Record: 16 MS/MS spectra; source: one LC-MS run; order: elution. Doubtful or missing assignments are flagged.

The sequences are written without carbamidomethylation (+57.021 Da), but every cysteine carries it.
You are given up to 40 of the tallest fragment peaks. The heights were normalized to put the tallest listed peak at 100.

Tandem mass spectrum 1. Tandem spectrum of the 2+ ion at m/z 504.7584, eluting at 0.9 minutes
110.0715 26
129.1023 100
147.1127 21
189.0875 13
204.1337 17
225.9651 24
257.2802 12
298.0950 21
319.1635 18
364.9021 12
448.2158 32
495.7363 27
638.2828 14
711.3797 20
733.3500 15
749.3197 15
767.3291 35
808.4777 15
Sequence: unidentified

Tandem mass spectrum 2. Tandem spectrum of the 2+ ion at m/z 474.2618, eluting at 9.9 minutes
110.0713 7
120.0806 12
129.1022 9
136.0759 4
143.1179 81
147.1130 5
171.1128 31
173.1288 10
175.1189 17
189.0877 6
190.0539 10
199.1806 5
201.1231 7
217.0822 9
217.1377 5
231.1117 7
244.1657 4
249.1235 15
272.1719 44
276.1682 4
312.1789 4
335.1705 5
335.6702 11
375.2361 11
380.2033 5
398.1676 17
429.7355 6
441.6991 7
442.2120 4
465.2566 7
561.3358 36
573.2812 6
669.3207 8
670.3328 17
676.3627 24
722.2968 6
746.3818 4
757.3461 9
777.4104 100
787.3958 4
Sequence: AVTDSVVTR
Conf.: good, 90%
Elemental formula: C39H70N12O15; Stretches of unproven order: A1-V2, S5-V6
Annotation: a2 = 143.1179, b2 = 171.1128, internal VT-CO = 173.1288, y1 = 175.1189, internal TD-CO = 189.0877, internal VT = 201.1231, internal TD = 217.0822, a3 = 244.1657, y2 = 276.1682, y3 = 375.2361, y7-H2O(2+) = 380.2033, y8-H2O(2+) = 429.7355, precursor-H2O(2+) = 465.2566, y5 = 561.3358, y6 = 676.3627, y7 = 777.4104

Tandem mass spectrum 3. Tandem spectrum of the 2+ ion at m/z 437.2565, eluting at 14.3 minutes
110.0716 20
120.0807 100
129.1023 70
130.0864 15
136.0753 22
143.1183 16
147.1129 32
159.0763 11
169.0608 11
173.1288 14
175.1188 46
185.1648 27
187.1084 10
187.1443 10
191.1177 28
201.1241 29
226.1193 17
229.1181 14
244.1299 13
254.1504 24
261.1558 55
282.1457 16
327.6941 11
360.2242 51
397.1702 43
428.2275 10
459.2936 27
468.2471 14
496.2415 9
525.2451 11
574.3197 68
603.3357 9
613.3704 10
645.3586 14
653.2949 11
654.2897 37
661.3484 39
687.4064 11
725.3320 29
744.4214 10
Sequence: SVIDVVNK
Conf.: firm, 98%
Elemental formula: C38H68N10O13; Stretches of unproven order: S1-V2
Annotation: y1-H2O = 129.1023, y1-NH3 = 130.0864, y1 = 147.1129, b2 = 187.1084, y2-NH3 = 244.1299, y2 = 261.1558, y3 = 360.2242, y4 = 459.2936, y5 = 574.3197, y6 = 687.4064

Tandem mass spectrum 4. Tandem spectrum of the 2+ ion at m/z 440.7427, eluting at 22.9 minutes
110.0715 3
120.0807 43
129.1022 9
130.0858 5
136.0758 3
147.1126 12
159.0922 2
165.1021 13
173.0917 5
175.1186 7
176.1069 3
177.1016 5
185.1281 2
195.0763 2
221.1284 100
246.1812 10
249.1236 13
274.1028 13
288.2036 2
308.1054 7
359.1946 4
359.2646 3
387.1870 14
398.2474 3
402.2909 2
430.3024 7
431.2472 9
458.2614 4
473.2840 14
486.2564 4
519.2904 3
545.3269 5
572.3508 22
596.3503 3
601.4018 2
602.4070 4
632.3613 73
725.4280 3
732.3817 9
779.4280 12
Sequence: TFSDALVK
Conf.: firm, 99%
Elemental formula: C40H65N9O13; Stretches of unproven order: none
Annotation: imm. F = 120.0807, y1-H2O = 129.1022, y1-NH3 = 130.0858, y1 = 147.1126, internal AL = 185.1281, a2 = 221.1284, y2 = 246.1812, b2 = 249.1236, internal SDA = 274.1028, y3 = 359.2646, internal SDAL = 387.1870, y4 = 430.3024, y5 = 545.3269, y6 = 632.3613, y7 = 779.4280

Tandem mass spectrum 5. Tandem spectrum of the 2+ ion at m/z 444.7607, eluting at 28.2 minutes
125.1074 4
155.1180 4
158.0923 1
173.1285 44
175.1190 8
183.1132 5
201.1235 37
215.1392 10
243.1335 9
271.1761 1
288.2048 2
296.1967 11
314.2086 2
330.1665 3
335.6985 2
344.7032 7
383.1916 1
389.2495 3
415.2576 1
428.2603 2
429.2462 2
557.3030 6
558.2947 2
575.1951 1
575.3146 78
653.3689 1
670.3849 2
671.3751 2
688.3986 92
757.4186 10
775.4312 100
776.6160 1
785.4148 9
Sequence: LSLEGTLR
Conf.: good, 95%
Elemental formula: C38H69N11O13; Stretches of unproven order: E4-G5
Annotation: y1-NH3 = 158.0923, a2 = 173.1285, y1 = 175.1190, b2-H2O = 183.1132, b2 = 201.1235, internal TL = 215.1392, internal LE = 243.1335, y2-NH3 = 271.1761, y2 = 288.2048, b3-H2O = 296.1967, b3 = 314.2086, internal SLE = 330.1665, y6-H2O(2+) = 335.6985, y6(2+) = 344.7032, y3 = 389.2495, y4-H2O = 428.2603, y4-NH3 = 429.2462, y5-H2O = 557.3030, y5 = 575.3146, y6-H2O = 670.3849, y6-NH3 = 671.3751, y6 = 688.3986, y7-H2O = 757.4186, y7 = 775.4312

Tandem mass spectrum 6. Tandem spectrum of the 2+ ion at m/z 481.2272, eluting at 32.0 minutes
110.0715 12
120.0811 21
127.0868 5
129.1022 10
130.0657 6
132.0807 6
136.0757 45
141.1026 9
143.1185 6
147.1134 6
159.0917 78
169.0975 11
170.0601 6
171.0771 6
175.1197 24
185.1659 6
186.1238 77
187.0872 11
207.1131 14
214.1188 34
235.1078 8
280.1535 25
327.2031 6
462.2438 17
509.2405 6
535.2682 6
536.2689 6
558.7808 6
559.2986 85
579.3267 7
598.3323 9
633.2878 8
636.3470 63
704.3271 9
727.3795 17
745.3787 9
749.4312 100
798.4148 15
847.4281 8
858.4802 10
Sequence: ESWPTWR
Conf.: fair, 65%
Annotation: imm. W = 159.0917, y1 = 175.1197, y4(2+) = 280.1535, y3 = 462.2438, y4 = 559.2986, y5 = 745.3787
Likely interfering peptide: NVLGGTVFR [z=2] - b2 = 214.1188, b3 = 327.2031, y5 = 579.3267, y6 = 636.3470, y7 = 749.4312

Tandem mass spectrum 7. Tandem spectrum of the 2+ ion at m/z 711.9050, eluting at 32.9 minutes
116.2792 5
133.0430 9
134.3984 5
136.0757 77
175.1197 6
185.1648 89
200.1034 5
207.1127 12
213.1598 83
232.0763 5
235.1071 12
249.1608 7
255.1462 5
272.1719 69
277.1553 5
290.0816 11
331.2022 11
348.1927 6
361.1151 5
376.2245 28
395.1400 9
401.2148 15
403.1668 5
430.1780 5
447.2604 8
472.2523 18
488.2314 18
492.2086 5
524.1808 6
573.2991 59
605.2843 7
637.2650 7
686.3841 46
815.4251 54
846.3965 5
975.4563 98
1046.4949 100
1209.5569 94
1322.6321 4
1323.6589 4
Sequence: no confident match
Part of the spectrum fits: VLYACELTAEPR [z=2] - y1 = 175.1197, b2 = 213.1598, y2 = 272.1719, b3 = 376.2245, y3 = 401.2148, b4 = 447.2604, y4 = 472.2523, y5 = 573.2991, y6 = 686.3841, y7 = 815.4251, y8 = 975.4563, y9 = 1046.4949, y10 = 1209.5569, y11 = 1322.6321

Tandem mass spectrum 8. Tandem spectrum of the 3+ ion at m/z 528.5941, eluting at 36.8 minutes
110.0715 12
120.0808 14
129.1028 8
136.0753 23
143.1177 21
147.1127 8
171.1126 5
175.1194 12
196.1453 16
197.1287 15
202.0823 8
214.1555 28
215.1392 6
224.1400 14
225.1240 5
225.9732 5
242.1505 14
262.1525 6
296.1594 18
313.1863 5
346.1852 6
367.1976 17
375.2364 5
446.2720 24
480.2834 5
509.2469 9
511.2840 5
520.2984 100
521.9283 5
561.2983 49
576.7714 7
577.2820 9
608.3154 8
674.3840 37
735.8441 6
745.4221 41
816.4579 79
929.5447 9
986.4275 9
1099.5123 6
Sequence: AVSNIICSMVYGNR
Conf.: good, 90%
Elemental formula: C66H110N20O21S2; Stretches of unproven order: A1-V2, S3-I5, C7-M9, G12-N13
Annotation: imm. Y = 136.0753, a2 = 143.1177, b2 = 171.1126, y1 = 175.1194, y3 = 346.1852, y4 = 509.2469, y5 = 608.3154, y8 = 986.4275, y9 = 1099.5123
Likely interfering peptide: QLAALDAISR [z=2] - b2 = 242.1505, y2 = 262.1525, b3 = 313.1863, y3 = 375.2364, y4 = 446.2720, y5 = 561.2983, y6 = 674.3840, y7 = 745.4221, y8 = 816.4579, y9 = 929.5447

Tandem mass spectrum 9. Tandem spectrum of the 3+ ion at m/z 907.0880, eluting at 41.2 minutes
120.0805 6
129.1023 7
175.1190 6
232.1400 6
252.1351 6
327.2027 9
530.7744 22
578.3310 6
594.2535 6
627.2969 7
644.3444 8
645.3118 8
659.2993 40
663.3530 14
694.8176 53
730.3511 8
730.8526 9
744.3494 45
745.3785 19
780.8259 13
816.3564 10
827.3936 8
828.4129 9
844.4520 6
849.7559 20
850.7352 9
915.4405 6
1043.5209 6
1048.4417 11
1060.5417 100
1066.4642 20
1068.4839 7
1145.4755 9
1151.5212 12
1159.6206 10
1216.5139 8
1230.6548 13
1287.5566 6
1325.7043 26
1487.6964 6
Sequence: none found

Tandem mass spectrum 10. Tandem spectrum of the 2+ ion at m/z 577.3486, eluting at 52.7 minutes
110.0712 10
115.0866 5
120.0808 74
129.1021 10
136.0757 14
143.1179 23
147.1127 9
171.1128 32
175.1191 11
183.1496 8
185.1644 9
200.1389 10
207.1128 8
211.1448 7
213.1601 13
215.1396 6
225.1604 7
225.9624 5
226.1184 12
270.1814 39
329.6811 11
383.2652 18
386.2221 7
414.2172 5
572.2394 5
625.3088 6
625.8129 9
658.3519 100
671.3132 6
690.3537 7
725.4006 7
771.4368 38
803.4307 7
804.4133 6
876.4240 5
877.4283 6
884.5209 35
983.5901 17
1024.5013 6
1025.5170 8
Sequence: AVVILPLTGDR
Conf.: good, 90%
Elemental formula: C52H92N14O15; Stretches of unproven order: A1-V2, P6-D10
Annotation: a2 = 143.1179, b2 = 171.1128, y1 = 175.1191, internal LP-CO = 183.1496, internal VI-CO = 185.1644, internal LP = 211.1448, internal VI = 213.1601, internal LT = 215.1396, b3 = 270.1814, y6(2+) = 329.6811, b4 = 383.2652, y7(2+) = 386.2221, y6 = 658.3519, y7 = 771.4368, y8 = 884.5209, y9 = 983.5901

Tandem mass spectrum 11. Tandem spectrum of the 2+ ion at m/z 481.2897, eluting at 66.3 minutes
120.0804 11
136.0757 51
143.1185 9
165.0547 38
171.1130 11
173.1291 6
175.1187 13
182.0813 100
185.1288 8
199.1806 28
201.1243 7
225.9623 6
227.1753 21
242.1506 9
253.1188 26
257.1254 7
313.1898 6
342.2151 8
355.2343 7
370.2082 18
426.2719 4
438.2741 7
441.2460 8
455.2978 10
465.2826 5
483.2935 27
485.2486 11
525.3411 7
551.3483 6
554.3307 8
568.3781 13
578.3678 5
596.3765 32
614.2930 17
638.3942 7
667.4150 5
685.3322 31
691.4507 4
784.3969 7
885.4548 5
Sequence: no peptide assigned

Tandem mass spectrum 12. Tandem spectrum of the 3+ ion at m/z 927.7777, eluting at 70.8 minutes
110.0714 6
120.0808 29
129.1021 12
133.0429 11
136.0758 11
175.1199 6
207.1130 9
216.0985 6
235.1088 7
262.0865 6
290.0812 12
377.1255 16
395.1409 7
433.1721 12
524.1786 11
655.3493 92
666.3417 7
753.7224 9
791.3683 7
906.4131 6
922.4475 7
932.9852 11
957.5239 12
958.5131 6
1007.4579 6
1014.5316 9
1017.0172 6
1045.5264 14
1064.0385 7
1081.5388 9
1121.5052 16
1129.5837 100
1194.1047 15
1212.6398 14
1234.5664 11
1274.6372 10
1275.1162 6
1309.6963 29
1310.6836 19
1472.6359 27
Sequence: no reliable match

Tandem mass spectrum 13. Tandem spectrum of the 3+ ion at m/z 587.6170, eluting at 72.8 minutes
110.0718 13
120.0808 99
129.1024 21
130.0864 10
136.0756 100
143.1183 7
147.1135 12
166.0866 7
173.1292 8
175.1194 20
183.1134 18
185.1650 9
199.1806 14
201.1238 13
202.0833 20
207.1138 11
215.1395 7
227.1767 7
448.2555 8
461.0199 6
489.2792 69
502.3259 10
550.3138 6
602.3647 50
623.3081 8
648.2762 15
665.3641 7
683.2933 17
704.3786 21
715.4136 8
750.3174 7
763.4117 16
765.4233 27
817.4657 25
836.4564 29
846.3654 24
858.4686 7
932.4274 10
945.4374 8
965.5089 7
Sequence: no peptide assigned
Part of the spectrum fits: LHMWDYVLSDIEIK [z=3] - y1 = 147.1135, y4 = 502.3259, b5 = 683.2933, y6 = 704.3786, y7 = 817.4657, b6 = 846.3654

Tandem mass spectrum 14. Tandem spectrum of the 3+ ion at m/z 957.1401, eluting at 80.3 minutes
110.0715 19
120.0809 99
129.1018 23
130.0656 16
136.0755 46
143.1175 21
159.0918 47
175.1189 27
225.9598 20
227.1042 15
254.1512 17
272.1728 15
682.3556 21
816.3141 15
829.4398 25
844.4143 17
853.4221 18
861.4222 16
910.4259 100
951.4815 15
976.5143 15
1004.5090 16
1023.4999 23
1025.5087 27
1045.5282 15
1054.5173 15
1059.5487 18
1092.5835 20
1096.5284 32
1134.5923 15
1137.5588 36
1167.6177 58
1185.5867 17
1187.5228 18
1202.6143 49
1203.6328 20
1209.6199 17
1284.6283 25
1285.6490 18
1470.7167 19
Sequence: VVFTAEQSPVGGNIWFNIGSVDTFER
Conf.: good, 90%
Elemental formula: C131H193N33O40; Source protein: RRM domain-containing protein (F2P81_000009, A0A6A4TFN9); Stretches of unproven order: V1-S8, P9-I14, S20-E25
Annotation: imm. F = 120.0809, imm. W = 159.0918, y1 = 175.1189, internal PVG = 254.1512, b8-H2O = 844.4143, y7 = 853.4221, y8 = 910.4259, precursor-NH3(3+) = 951.4815, y18(2+) = 1004.5090, y9 = 1023.4999, y10 = 1137.5588, y11 = 1284.6283, y12 = 1470.7167

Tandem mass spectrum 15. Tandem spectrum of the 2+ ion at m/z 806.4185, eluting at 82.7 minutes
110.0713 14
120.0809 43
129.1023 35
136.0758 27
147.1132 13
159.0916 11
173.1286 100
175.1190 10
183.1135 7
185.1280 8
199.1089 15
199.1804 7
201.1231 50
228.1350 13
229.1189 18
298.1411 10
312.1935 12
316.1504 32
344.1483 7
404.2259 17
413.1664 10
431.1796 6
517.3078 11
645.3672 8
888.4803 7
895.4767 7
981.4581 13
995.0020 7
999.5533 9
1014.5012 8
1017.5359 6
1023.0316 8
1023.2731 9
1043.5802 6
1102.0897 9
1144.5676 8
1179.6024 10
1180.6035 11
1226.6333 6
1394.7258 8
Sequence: unknown

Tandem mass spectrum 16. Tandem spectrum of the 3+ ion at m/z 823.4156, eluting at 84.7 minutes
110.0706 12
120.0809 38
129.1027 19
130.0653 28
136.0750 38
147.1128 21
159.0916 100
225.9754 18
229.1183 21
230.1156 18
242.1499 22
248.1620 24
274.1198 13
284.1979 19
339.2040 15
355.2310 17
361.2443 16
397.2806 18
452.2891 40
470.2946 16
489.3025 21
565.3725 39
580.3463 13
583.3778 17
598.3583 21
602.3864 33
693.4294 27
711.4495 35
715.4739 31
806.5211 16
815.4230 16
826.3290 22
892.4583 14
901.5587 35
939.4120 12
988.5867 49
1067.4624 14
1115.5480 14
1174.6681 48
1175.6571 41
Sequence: unassigned

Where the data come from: The material is from Scophthalmus maximus. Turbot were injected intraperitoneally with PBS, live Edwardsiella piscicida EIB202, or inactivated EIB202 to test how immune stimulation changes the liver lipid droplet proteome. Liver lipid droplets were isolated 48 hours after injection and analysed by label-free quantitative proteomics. Liver homogenised in sucrose buffer, lipid droplets purified by ultracentrifugation and washing, proteins extracted; 4D label-free LC-MS/MS on Q Exactive HF. Experimental condition: material: liver lipid droplets; time: 48 hours post-injection; treatment: PBS injection (control). enzyme=trypsin. Acquired on Q Exactive HF with HCD.